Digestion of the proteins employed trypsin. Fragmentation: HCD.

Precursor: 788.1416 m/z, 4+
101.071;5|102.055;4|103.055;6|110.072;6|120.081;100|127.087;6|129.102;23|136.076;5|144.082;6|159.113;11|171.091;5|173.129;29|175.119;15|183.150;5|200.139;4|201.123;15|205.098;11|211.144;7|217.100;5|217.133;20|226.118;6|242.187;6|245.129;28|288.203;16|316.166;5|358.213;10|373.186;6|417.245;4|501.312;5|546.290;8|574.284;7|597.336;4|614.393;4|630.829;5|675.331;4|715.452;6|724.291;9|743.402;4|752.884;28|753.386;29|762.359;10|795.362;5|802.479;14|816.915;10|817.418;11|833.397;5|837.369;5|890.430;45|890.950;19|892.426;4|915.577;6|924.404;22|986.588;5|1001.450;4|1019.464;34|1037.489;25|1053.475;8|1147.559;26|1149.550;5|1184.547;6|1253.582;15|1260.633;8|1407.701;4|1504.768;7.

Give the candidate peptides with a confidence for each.
TVIGDHGDELFSVFGAPFLKEGASEEEIR [very strong, 99%]

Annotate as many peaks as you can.
120.081: immonium F, 890.430: y_8, 1019.464: y_9, 173.129: a_2, 753.386: y_13++ M+1, 752.884: y_13++, 245.129: internal PF, 1147.559: y_10, 1037.489: b_10, 924.404: b_9, 217.133: internal PF-CO, 288.203: y_2, 1253.582: b_12-H2O, 175.119: y_1, 201.123: b_2, 205.098: internal FG, 817.418: y_15++ M+1, 762.359: y_6, 816.915: y_15++, 358.213: internal PFL, 1260.633: y_11, 546.290: y_4, 1504.768: y_13, 574.284: y_10++, 242.187: internal LK, 110.072: immonium H, 1184.547: b_11, 226.118: internal GAP, 373.186: internal FGAP, 316.166: internal APF, 795.362: b_8, 630.829: y_11++, 833.397: y_7, 102.055: immonium E, 675.331: y_5, 1001.450: y_9-H2O, 417.245: y_3, 1407.701: y_12

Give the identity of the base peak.
Assignment for m/z 120.081: immonium F, i.e. the immonium ion of phenylalanine.

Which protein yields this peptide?
Liver carboxylesterase 1 (CES1, P23141), residues 463 to 491.

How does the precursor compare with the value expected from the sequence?
The mass error is +0.6 ppm, as the calculated m/z is 788.1411.

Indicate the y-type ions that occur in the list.
y1, y2, y3, y4, y5, y6, y7, y8, y9, y10, y11, y12, y13 and y15.